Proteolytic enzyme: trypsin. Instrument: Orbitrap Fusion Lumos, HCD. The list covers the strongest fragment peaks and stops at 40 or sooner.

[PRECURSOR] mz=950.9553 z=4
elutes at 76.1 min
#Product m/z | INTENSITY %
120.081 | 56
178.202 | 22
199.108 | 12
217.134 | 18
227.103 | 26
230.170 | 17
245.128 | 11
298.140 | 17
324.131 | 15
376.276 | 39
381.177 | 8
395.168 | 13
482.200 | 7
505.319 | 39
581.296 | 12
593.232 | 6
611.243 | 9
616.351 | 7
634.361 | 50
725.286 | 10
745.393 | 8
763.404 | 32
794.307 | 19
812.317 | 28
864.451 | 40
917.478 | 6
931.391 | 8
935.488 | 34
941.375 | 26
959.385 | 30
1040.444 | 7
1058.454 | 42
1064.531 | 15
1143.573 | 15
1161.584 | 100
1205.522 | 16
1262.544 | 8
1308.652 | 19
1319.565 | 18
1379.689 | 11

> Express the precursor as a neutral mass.
3799.792 Da, obtained as 4 × (m/z − 1.00728).

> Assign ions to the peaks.
y1 (376.276), y2 (505.319), y3 (634.361), y4 (763.404), y5 (864.451), y6 (935.488), y7 (1064.531), y8 (1161.584), y8 2+ (581.296), y9 (1308.652), y10 (1379.689), b3 (324.131), b4 (395.168), b5 (482.200), b6 (611.243), b7 (725.286), b8 (812.317), b9 (959.385), b10 (1058.454), b11 (1205.522), b12 (1262.544), b13 (1319.565), y3-H2O (616.351), y4-H2O (745.393), y6-H2O (917.478), y8-H2O (1143.573), b6-H2O (593.232), b8-H2O (794.307), b9-H2O (941.375), b10-H2O (1040.444), a9 (931.391), internal-PE-CO (199.108), internal-PF-CO (217.134), internal-PE (227.103), internal-PF (245.128), internal-PEA (298.140), Imm-F (120.081), intact tag (230.170)

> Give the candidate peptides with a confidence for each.
* ADHASENSFVFGGPFLTDESSLLAFPEATEEEK(tmt) (prob. 99%)

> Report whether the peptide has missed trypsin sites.
Missed sites: 0.

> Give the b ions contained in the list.
b3, b4, b5, b6, b7, b8, b9, b10, b11, b12 and b13.